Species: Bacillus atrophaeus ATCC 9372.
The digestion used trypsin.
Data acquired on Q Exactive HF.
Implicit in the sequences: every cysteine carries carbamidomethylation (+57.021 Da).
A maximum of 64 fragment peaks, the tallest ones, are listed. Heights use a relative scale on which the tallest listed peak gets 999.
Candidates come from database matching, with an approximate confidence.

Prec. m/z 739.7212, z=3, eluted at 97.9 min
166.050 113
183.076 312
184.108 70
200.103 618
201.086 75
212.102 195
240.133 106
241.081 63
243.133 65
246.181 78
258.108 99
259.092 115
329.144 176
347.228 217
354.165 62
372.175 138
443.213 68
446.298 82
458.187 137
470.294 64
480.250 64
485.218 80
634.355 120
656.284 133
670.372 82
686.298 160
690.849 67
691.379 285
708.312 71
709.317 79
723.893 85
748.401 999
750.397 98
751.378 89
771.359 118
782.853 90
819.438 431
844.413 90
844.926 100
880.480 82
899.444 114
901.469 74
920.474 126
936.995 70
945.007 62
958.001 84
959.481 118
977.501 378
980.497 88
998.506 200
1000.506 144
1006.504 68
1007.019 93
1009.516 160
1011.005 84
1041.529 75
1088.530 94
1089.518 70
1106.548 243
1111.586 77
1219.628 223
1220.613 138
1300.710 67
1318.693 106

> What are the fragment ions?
[(246.181, "y2 +VK"), (347.228, "y3 +T"), (446.298, "y4 +V"), (634.355, "y6 +GM"), (691.379, "y7 +G"), (748.401, "y8 +G"), (819.438, "y9 +A"), (920.474, "y10 +T"), (977.501, "y11 +G"), (1106.548, "y12 +E"), (1219.628, "y13 +L"), (1318.693, "y14 +V"), (723.893, "y15++ +K"), (880.480, "y18++ +LAE"), (945.007, "y19++ +E"), (1009.516, "y20++ +E"), (200.103, "b2 +AQ"), (329.144, "b3 +E"), (458.187, "b4 +E"), (771.359, "b7 +LAE"), (899.444, "b8 +K"), (998.506, "b9 +V"), (1111.586, "b10 +L"), (959.481, "y11-H2O"), (480.250, "y11-H2O++"), (1088.530, "y12-H2O"), (1089.518, "y12-NH3"), (1300.710, "y14-H2O"), (1000.506, "y20-H2O++"), (183.076, "b2-NH3"), (980.497, "b9-H2O"), (690.849, "b13-H2O++"), (201.086, "internal AE"), (241.081, "internal EE-H2O"), (243.133, "internal EL"), (258.108, "internal QE"), (259.092, "internal EE"), (354.165, "internal EEL-H2O"), (372.175, "internal EEL"), (443.213, "internal EELA"), (470.294, "internal EKVL")]

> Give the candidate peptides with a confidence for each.
#1 AQEELAEKVLEGTAGGGMVTVK | secure

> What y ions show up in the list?
y2, y3, y4, y6, y7, y8, y9, y10, y11, y12, y13, y14, y15, y18, y19 and y20.

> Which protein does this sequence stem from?
Nucleoid-associated protein BATR1942_18710 (BATR1942_18710, A0ABM5M394), residues 25 to 46.